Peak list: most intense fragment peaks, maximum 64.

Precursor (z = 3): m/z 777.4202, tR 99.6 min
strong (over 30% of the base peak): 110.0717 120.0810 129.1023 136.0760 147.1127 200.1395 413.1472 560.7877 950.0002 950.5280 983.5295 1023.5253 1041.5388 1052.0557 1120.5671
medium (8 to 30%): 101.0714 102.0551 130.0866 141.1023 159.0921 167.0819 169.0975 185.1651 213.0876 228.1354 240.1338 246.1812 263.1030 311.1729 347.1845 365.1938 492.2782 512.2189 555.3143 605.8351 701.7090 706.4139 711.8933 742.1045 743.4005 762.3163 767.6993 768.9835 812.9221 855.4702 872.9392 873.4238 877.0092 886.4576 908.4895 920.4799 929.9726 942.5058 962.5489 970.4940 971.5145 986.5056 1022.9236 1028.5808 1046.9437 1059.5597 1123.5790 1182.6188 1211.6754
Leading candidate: NIHGIRTGLFTPDMAFEAIVK - 99%
Modified residues: none
Chemical formula: C106H168N28O29S
Calculated monoisotopic mass: 2329.2253 Da
Bonds covered: 12 of 20
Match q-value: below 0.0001
Observed mass: 2329.239 Da
Peak assignments: 147.1127 y1 | 246.1812 y2 | 706.4139 y6 | 908.4895 y8 | 1023.5253 y9 | 1120.5671 y10 | 560.7877 y10++ | 983.5295 y18++ | 1052.0557 y19++ | 701.7090 y19+++ | 228.1354 b2 | 365.1938 b3 | 962.5489 b9 | 555.3143 b10++ | 605.8351 b11++ | 812.9221 b15++ | 886.4576 b16++ | 986.5056 b18++ | 129.1023 y1-H2O | 130.0866 y1-NH3 | 347.1845 b3-H2O | 200.1395 a2 | 213.0876 int. PD | 102.0551 imm. E | 110.0717 imm. H | 120.0810 imm. F

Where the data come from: Organism of origin: Mus musculus. Recorded for this sample: strain: C57BL/10J; extract: SDS lysate, MED FASP LysC and trypsin digest. Enzymatic digestion was performed using trypsin. Peptides were fragmented with HCD and the spectra were recorded on Q Exactive HF.